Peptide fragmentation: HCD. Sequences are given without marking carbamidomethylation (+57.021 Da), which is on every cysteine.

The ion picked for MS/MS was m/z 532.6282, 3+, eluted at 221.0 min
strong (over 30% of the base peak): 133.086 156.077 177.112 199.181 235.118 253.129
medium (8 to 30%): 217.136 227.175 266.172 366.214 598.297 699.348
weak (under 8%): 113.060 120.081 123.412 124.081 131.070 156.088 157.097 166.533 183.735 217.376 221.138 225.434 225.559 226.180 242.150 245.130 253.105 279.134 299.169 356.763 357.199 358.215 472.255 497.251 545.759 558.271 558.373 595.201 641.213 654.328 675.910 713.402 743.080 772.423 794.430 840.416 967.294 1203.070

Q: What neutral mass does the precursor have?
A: That works out to 1594.863 Da: (m/z − 1.00728) × 3.

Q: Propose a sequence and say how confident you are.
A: LLMLQNALTTMLPH
Confidence: confident, 99%

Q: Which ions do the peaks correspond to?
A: y1+ 156.077, y2+ 253.129, y3+ 366.214, y4+ 497.251, y5+ 598.297, y6+ 699.348, b2+ 227.175, b3+ 358.215, b6+ 713.402, y2-H2O+ 235.118, y7-H2O+ 794.430, a2+ 199.181, internal LM-CO 217.136, internal LQ 242.150, internal LM 245.130, internal NAL 299.169